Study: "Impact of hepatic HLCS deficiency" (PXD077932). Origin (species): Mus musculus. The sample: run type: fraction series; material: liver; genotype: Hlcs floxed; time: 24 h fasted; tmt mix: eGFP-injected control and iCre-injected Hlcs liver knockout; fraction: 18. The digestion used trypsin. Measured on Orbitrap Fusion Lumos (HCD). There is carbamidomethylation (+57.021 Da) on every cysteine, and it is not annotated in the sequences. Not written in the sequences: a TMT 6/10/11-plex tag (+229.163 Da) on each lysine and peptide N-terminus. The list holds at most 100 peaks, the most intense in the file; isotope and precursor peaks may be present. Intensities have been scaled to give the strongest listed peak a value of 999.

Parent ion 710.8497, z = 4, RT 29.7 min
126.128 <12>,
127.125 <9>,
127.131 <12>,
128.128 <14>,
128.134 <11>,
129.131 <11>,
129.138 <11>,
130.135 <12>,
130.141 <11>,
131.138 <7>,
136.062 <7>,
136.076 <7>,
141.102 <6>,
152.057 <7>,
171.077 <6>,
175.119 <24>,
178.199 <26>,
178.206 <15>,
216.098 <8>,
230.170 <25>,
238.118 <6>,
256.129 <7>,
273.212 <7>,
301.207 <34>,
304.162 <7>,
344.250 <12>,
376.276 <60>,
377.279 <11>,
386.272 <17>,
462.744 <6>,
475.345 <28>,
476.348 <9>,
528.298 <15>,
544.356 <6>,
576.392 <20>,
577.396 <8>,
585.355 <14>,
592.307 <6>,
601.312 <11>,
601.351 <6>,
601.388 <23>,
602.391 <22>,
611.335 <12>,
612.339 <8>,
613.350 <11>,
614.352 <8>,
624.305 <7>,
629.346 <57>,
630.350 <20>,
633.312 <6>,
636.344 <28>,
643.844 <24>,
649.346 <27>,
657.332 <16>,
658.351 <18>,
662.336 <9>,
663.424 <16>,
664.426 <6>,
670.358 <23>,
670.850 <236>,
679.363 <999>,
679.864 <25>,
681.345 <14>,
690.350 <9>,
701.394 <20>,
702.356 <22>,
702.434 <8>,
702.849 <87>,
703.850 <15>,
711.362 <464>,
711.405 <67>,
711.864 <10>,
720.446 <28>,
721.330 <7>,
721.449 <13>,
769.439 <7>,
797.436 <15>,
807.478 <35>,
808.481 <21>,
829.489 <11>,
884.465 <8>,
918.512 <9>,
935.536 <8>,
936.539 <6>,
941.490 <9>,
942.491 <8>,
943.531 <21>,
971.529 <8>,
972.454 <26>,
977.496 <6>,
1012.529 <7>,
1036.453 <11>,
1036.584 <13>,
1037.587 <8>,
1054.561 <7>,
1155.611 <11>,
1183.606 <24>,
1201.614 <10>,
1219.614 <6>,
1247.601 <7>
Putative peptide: AP(ox)NTPASGANGDGSM(ox)SQTQSGSTVK, probability 75%
What each peak is: 376.28 -> y1, 475.35 -> y2, 576.39 -> y3, 663.42 -> y4, 720.45 -> y5, 807.48 -> y6, 935.54 -> y7, 1036.58 -> y8, 301.21 -> b1, 528.30 -> b3, 629.35 -> b4, 797.44 -> b6, 884.47 -> b7, 941.49 -> b8, 1012.53 -> b9, 702.43 -> y5-18, 918.51 -> y7-17, 611.34 -> b4-18, 273.21 -> a1, 601.35 -> a4, 769.44 -> a6, 230.17 -> intact tag, 126.13 -> reporter, 127.13 -> reporter, 127.13 -> reporter, 128.13 -> reporter, 128.13 -> reporter, 129.13 -> reporter, 129.14 -> reporter, 130.14 -> reporter, 130.14 -> reporter, 131.14 -> reporter, 377.28 -> y1 isotope, 476.35 -> y2 isotope, 577.40 -> y3 isotope, 612.34 -> b4-18 isotope, 630.35 -> b4 isotope, 664.43 -> y4 isotope, 721.45 -> y5 isotope, 808.48 -> y6 isotope, 936.54 -> y7 isotope, 942.49 -> b8 isotope, 1037.59 -> y8 isotope